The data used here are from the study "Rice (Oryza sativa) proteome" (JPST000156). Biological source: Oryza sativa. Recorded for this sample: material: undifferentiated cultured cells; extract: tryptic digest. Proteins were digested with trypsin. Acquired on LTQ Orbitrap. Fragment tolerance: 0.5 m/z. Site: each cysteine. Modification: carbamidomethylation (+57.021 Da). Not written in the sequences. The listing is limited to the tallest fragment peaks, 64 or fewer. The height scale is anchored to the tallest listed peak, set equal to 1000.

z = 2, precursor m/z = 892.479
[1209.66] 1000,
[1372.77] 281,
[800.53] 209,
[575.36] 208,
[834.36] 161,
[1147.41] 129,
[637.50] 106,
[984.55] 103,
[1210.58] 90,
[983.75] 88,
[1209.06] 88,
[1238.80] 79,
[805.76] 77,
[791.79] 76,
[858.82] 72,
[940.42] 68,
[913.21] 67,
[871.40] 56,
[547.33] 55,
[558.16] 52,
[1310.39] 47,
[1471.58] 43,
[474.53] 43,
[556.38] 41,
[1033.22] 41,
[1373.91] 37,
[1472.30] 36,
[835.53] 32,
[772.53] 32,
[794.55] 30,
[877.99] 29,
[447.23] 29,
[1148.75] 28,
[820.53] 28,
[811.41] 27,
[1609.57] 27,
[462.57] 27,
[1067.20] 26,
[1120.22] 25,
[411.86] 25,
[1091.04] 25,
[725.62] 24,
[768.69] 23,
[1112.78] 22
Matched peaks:
y3	474.53
a5	547.33
b5-NH3	558.16
b5	575.36
y4	637.50
a7	772.53
b7 or y5	800.53
b8	871.40
y7 or b9	984.55
y8	1112.78
b10	1147.41
y9	1209.66
y9 iso1	1210.58
y10	1372.77
y10 iso1	1373.91
Top candidate: IAQVYPQALYYWLR
Confidence: 0.99
PTMs: none; Molecular formula: C88H126N20O20; Calculated mass: 1782.9457 Da; Intensity explained: 64%; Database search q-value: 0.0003; Observed mass: 1782.943 Da